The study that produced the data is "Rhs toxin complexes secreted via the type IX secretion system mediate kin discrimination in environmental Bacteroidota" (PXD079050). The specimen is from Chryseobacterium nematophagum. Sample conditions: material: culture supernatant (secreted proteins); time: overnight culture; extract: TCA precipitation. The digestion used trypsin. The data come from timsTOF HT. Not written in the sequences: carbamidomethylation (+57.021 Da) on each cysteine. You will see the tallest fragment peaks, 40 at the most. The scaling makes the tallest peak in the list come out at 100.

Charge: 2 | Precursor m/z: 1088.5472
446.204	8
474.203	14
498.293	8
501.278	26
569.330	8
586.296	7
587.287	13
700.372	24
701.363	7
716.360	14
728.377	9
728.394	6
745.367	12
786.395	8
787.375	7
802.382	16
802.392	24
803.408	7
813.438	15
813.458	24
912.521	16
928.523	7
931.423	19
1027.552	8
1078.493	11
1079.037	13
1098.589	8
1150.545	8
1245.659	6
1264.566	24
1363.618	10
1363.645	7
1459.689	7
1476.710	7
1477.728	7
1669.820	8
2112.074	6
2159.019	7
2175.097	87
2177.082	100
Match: MADGVLLLVDAFEGPM(ox)PQTR
ID confidence: secure, 99%
Chemical formula: C95H154N24O30S2; Calculated mass: 2175.0704 Da; Precursor mass error: +4.3 ppm; Matched intensity: 41%; Bonds covered: 11 of 19; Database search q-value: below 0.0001; Source protein: Large ribosomal subunit assembly factor BipA (typA, A0A3M7TIZ1); Measured neutral mass: 2175.080 Da; Order not shown by the fragments: M1-V5, P15-M16, P17-R20
Ion assignments:
mz,ion
501.28,y4
745.37,y6
802.39,y7
931.42,y8
1078.49,y9
1264.57,y11
1476.71,y13
474.20,b5
587.29,b6
700.37,b7
813.46,b8
912.52,b9
1027.55,b10
1098.59,b11
1245.66,b12
1459.69,y13-NH3
786.40,y14-H2O^2
446.20,a5